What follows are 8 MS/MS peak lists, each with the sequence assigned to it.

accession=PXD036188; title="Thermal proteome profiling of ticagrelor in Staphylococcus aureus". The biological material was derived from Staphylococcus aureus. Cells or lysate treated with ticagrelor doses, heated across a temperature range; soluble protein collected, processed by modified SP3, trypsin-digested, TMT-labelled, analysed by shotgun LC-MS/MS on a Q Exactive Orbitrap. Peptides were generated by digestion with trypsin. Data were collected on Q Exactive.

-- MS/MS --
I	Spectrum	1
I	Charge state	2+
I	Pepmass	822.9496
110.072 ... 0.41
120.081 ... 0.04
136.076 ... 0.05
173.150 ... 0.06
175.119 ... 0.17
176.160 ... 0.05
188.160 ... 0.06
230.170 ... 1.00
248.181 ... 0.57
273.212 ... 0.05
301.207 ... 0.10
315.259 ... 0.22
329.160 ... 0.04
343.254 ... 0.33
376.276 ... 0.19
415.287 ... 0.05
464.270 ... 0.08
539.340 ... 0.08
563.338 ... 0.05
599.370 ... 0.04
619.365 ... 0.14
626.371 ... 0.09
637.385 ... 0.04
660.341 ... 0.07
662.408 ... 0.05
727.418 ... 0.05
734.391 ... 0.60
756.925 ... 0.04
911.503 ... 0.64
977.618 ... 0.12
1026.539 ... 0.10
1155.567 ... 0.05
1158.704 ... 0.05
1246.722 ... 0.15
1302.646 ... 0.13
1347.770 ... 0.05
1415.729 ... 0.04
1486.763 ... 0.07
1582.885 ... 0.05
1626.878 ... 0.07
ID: [TMT6plex]-IFEDPSTSYK[TMT6plex]
Posterior probability: 99%
Formula: C70[13C]8H119N13[15N]2O23; Residues the ladder does not order: P5-S6
Peaks accounted for: 120.081 imm. F; 136.076 imm. Y; 230.170 cleaved tag; 315.259 a1; 343.254 b1; 376.276 y1; 539.340 y2; 619.365 b3; 626.371 y3; 727.418 y4; 734.391 b4; 911.503 y6; 1026.539 y7; 1155.567 y8; 1302.646 y9

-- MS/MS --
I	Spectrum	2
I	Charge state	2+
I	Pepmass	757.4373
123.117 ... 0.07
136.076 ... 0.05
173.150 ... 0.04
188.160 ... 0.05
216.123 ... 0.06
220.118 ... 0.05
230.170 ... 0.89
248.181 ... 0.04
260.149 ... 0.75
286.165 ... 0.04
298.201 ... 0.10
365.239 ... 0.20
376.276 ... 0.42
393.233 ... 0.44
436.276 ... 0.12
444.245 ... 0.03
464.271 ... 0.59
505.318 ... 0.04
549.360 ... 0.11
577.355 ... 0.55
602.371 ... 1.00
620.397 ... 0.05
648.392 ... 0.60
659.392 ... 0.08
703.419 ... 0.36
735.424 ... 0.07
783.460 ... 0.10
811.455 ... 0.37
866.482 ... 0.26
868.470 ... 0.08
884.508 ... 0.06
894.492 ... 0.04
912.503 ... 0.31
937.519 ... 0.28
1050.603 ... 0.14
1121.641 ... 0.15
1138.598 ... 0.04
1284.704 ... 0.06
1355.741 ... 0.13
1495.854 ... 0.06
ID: [TMT6plex]-YALAYTPEK[TMT6plex]
Posterior probability: 99%
Formula: C66[13C]8H114N12[15N]2O19; Residues the ladder does not order: none
Peaks accounted for: 136.076 imm. Y; 230.170 cleaved tag; 365.239 a1; 376.276 y1; 393.233 b1; 436.276 a2; 464.271 b2; 505.318 y2; 549.360 a3; 577.355 b3; 602.371 y3; 620.397 a4; 648.392 b4; 703.419 y4; 783.460 a5; 811.455 b5; 866.482 y5; 884.508 a6; 894.492 b6-18; 912.503 b6; 937.519 y6; 1050.603 y7; 1121.641 y8; 1138.598 b8

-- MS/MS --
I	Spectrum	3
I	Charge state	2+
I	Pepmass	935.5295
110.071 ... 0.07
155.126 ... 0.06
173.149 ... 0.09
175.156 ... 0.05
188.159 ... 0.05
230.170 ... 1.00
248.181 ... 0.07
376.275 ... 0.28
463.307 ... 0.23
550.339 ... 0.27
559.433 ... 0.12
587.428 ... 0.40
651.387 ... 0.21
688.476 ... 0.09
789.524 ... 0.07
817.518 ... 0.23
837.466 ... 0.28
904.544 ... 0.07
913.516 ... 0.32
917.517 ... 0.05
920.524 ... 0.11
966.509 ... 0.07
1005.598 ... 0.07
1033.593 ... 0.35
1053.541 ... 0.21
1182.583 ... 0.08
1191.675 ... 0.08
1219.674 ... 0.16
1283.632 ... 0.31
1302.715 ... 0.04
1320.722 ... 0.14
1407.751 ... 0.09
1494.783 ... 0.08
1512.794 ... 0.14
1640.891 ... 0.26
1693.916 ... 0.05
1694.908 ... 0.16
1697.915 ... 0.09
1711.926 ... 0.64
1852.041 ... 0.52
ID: [TMT6plex]-K[TMT6plex]TESEWTSSK[TMT6plex]
Posterior probability: 99%
Formula: C74[13C]12H139N16[15N]3O26; Residues the ladder does not order: none
Peaks accounted for: 230.170 cleaved tag; 376.275 y1; 463.307 y2; 550.339 y3; 559.433 a1; 587.428 b1; 651.387 y4; 688.476 b2; 789.524 a3; 817.518 b3; 837.466 y5; 904.544 b4; 966.509 y6; 1005.598 a5; 1033.593 b5; 1053.541 y7; 1182.583 y8; 1191.675 a6; 1219.674 b6; 1283.632 y9; 1302.715 b7-18; 1320.722 b7; 1407.751 b8; 1494.783 b9

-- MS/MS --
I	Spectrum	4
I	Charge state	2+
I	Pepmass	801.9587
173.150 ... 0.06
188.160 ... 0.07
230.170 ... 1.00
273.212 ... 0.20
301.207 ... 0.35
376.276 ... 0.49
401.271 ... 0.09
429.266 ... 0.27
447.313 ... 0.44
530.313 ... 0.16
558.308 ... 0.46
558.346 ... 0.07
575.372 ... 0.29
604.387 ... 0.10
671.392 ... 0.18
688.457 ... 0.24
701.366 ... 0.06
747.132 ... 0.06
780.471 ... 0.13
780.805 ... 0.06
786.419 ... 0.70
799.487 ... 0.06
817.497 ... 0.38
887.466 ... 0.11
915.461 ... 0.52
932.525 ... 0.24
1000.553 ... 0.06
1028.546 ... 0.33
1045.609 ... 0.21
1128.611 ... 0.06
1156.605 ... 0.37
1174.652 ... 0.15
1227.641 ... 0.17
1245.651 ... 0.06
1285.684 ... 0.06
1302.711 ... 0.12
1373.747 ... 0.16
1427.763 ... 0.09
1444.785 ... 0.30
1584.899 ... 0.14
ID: [TMT6plex]-AQELDELQAK[TMT6plex]
Posterior probability: 99%
Formula: C64[13C]8H121N15[15N]2O23; Residues the ladder does not order: none
Peaks accounted for: 230.170 cleaved tag; 273.212 a1; 301.207 b1; 376.276 y1; 401.271 a2; 429.266 b2; 447.313 y2; 530.313 a3; 558.308 b3; 558.346 y3-17; 575.372 y3; 671.392 b4; 688.457 y4; 786.419 b5; 799.487 y5-18; 817.497 y5; 887.466 a6; 915.461 b6; 932.525 y6; 1000.553 a7; 1028.546 b7; 1045.609 y7; 1128.611 a8; 1156.605 b8; 1174.652 y8; 1227.641 b9; 1285.684 y9-17; 1302.711 y9

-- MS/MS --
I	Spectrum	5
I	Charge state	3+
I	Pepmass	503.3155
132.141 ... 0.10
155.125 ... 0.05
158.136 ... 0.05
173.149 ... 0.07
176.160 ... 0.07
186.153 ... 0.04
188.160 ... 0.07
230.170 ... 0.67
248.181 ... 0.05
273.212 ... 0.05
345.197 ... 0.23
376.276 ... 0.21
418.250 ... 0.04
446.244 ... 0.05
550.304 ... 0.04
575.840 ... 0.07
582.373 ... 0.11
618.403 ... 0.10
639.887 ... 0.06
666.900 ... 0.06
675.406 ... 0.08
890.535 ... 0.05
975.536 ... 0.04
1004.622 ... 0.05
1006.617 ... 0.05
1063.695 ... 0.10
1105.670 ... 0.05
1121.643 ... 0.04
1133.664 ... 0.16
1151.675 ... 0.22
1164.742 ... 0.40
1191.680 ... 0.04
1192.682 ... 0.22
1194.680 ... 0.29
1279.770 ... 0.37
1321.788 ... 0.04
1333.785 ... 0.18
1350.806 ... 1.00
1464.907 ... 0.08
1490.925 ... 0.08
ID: [TMT6plex]-DTSK[TMT6plex]LEK[TMT6plex]
Posterior probability: 90%
Formula: C58[13C]12H121N12[15N]3O20; Residues the ladder does not order: S3-K4, L5-E6
Peaks accounted for: 230.170 cleaved tag; 345.197 b1; 376.276 y1; 418.250 a2; 446.244 b2; 582.373 y6^2+; 618.403 y3; 890.535 b4

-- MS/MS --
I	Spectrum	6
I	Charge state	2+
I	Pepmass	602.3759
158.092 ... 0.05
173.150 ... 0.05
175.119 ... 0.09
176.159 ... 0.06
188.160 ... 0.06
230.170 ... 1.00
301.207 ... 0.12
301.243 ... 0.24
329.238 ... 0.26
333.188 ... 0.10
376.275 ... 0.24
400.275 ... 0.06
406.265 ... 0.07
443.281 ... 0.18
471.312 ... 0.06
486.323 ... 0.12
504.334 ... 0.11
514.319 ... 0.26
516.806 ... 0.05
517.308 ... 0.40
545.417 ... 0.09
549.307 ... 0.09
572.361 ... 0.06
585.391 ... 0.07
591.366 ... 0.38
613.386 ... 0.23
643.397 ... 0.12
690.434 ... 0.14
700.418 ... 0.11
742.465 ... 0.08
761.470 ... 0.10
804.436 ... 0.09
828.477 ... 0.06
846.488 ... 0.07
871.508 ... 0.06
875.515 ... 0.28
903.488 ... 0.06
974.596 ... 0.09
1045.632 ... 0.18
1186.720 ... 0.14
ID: [TMT6plex]-VNAVSQK[TMT6plex]
Posterior probability: 99%
Formula: C47[13C]8H96N12[15N]2O15; Residues the ladder does not order: none
Peaks accounted for: 230.170 cleaved tag; 301.243 a1; 329.238 b1; 376.275 y1; 443.281 b2; 486.323 a3; 504.334 y2; 514.319 b3; 585.391 a4; 591.366 y3; 613.386 b4; 690.434 y4; 700.418 b5; 761.470 y5; 828.477 b6; 875.515 y6

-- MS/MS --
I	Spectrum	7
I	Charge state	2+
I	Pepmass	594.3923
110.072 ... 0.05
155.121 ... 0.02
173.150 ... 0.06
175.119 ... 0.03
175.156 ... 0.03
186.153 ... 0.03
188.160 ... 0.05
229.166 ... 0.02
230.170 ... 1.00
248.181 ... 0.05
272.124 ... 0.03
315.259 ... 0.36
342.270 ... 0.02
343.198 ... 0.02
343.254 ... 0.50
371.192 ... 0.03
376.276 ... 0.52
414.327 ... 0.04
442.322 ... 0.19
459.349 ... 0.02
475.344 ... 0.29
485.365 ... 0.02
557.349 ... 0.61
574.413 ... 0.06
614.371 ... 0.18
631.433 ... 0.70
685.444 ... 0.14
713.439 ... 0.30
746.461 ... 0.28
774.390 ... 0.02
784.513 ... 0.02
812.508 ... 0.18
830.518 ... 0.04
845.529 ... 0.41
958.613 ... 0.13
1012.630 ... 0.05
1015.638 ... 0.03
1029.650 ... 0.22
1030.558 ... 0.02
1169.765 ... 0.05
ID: [TMT6plex]-IVDGVVK[TMT6plex]
Posterior probability: 99%
Formula: C49[13C]8H100N10[15N]2O14; Residues the ladder does not order: none
Peaks accounted for: 230.170 cleaved tag; 272.124 internal VDG; 315.259 a1; 343.254 b1; 371.192 internal VDGV; 376.276 y1; 414.327 a2; 442.322 b2; 475.344 y2; 557.349 b3; 574.413 y3; 614.371 b4; 631.433 y4; 685.444 a5; 713.439 b5; 746.461 y5; 784.513 a6; 812.508 b6; 845.529 y6

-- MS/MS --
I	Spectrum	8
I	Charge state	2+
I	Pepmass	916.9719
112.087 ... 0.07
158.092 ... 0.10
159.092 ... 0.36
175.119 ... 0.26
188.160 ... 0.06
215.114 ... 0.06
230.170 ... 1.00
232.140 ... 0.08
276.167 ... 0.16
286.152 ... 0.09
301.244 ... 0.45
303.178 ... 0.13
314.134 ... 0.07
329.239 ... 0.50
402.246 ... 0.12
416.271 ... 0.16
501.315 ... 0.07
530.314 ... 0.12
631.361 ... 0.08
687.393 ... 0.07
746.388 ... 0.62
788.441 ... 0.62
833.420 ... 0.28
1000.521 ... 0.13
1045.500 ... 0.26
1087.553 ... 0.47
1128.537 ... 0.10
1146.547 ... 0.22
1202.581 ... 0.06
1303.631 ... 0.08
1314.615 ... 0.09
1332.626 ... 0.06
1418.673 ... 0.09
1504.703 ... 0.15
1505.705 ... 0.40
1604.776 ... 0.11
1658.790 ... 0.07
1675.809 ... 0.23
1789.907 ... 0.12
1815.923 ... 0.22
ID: [TMT6plex]-VSNTDSPDTWVVAGR
Posterior probability: 99%
Formula: C76[13C]4H126N21[15N]O27; Residues the ladder does not order: P7-D8
Peaks accounted for: 112.087 imm. R-17; 158.092 y1-17; 159.092 imm. W; 175.119 y1; 215.114 y2-17; 230.170 cleaved tag; 232.140 y2; 286.152 y3-17; 301.244 a1; 303.178 y3; 314.134 internal PDT; 329.239 b1; 402.246 y4; 416.271 b2; 501.315 y5; 530.314 b3; 631.361 b4; 687.393 y6; 746.388 b5; 788.441 y7; 833.420 b6; 1000.521 y9; 1045.500 b8; 1087.553 y10; 1128.537 b9-18; 1146.547 b9; 1202.581 y11; 1303.631 y12; 1314.615 b10-18; 1332.626 b10; 1504.703 y14